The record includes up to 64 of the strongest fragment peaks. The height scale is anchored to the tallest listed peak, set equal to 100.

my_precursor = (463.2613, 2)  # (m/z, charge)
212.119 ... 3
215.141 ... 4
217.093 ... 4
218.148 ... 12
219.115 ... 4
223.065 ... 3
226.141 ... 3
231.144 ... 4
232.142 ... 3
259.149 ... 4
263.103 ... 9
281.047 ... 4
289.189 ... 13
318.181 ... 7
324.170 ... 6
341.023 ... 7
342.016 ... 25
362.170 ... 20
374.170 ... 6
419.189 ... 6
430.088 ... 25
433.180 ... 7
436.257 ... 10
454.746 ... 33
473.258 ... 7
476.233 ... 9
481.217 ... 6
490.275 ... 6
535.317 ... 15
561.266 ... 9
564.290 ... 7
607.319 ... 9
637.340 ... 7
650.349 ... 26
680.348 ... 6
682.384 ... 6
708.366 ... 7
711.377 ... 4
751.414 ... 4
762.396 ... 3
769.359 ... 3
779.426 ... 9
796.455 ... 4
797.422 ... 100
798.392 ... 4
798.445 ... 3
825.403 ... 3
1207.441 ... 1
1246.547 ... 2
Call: KFDVFAAK
Confidence: firm
Modified residues: none
Calculated monoisotopic mass: 924.5069 Da
Bond coverage: 6 of 7
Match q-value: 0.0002
Observed mass: 924.508 Da
Order taken from the database: A7-K8
What each peak is: y2 +AK at 218.148; y3 +A at 289.189; y4 +F at 436.257; y5 +V at 535.317; y6 +D at 650.349; y7 +F at 797.422; b4 at 490.275; b5 +F at 637.340; b6 +A at 708.366; b2-NH3 at 259.149; b3-NH3 at 374.170; b7-NH3 at 762.396; p-NH3 2+ at 454.746; internal FA at 219.115; internal FD at 263.103; internal VFA at 318.181; internal FDV at 362.170

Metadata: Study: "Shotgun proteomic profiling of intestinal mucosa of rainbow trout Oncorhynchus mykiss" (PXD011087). Organism(s): Oncorhynchus mykiss. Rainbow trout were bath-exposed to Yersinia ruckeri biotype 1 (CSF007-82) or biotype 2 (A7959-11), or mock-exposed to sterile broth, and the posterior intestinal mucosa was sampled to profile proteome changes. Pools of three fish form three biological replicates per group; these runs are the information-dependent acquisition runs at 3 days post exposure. Posterior intestinal mucosa scraped, pooled from 3 fish, lysed in urea/thiourea/CHAPS buffer, FASP digestion with trypsin/Lys-C, iRT peptides spiked; microflow C18 LC on TripleTOF 5600+, information-dependent acquisition (Top-40) for library, SWATH for quantification. Sample details: material: posterior intestinal mucosa; treatment: Yersinia ruckeri biotype 1 (CSF007-82) bath exposure; time: 3 days post exposure; extract: FASP tryptic digest. Proteolysis was carried out with trypsin. For these measurements the instrument was TripleTOF 5600.